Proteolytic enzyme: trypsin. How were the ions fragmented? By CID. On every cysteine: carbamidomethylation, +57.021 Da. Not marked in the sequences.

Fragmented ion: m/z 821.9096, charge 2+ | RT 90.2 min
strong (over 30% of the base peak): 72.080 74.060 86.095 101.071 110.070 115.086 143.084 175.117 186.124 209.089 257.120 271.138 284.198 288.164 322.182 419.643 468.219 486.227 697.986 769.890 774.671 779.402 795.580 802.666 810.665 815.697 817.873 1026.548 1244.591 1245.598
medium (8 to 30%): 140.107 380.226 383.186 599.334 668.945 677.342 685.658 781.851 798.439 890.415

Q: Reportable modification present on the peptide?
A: Yes, it is modified: carbamylation on the N-terminus.

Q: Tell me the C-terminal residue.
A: Arginine (R).

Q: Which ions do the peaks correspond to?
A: 175.117 [y1], 322.182 [y2], 1026.548 [y8], 1244.591 [y10], 143.084 [b1], 271.138 [b2], 486.227 [b4], 468.219 [b4-H2O], 115.086 [a1], 72.080 [Imm-V], 74.060 [Imm-T], 101.071 [Imm-Q], 1245.598 [y10 isotope]

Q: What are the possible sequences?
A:
* [+43.0058]-VQQSMTQYVNVFR: high, 90%

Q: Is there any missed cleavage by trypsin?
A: Zero.

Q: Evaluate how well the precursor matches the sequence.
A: We calculate m/z 821.9039, so the error is +6.9 ppm.

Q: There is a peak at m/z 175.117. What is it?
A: m/z 175.117: y1, the last residue (R), charge 1+.

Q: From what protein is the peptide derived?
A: succinate dehydrogenase (sdhA, I3R8D5), residues 489 to 501.